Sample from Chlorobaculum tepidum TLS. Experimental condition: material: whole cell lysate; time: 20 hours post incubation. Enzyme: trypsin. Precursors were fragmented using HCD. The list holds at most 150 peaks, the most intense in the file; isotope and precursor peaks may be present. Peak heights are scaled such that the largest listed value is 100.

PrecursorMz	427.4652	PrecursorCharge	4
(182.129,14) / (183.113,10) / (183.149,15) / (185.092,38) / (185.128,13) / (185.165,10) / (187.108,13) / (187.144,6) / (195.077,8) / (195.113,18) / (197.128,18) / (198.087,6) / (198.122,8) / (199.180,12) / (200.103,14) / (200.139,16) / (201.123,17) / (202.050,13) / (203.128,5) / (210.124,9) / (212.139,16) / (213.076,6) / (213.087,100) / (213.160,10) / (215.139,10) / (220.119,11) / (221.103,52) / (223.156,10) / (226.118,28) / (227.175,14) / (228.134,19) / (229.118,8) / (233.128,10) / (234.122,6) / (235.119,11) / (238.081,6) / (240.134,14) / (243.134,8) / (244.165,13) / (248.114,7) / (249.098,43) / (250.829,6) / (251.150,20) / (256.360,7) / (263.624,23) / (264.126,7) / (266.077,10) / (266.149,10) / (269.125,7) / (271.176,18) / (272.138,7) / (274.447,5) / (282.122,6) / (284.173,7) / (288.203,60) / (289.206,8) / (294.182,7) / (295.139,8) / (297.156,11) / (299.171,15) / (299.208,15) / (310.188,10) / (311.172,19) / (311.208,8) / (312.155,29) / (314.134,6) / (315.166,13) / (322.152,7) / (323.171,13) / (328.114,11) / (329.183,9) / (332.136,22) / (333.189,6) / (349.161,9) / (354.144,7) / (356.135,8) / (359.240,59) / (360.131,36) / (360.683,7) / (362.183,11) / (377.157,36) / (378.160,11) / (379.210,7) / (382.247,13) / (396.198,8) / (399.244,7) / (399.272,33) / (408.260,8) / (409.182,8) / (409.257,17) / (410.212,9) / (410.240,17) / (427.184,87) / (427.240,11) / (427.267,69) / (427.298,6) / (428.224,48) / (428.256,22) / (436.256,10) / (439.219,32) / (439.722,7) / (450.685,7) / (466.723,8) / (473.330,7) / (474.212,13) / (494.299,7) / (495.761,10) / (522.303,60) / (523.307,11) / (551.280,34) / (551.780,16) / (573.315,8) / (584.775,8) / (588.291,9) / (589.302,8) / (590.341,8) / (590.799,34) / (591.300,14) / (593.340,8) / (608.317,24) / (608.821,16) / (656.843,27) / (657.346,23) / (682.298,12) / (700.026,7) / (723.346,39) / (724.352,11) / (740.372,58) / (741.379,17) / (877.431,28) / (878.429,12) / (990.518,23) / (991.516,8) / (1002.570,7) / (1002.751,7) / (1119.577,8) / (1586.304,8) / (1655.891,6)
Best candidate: EQHPPQLHW[Dioxidation]YALR
Confidence: 90%
Mods: dioxidation on W9
Formula: C78H111N23O21
Precursor error: -0.5 ppm
Explained intensity: 31%
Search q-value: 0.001
Source protein: Transcription termination/antitermination protein NusG (nusG, Q8KG20)
Position in protein: 10-22
Species: Chlorobaculum tepidum
Measured neutral mass: 1705.832 Da
Residues the ladder does not order: E1-H3, L12-R13
Assigned peaks:
522.30 y_4
288.20 y_2
359.24 y_3
740.37 y_5
723.35 y_5-NH3
377.16 b_3-H2O
551.28 y_8-NH3++
439.22 y_6++
877.43 y_6
656.84 y_10++
608.32 y_9++
990.52 y_7
657.35 y_10++ isotope
271.18 y_2-NH3
741.38 y_5 isotope
608.82 y_9++ isotope
551.78 y_8-NH3++ isotope
323.17 internal PPQ
474.21 b_4-H2O
878.43 y_6 isotope
378.16 b_3-H2O isotope
523.31 y_4 isotope
724.35 y_5-NH3 isotope
436.26 internal PPQL
495.76 y_7++
295.14 b_5++
991.52 y_7 isotope
573.32 internal PPQLH
289.21 y_2 isotope
439.72 y_6++ isotope
379.21 internal QLH
198.09 b_3++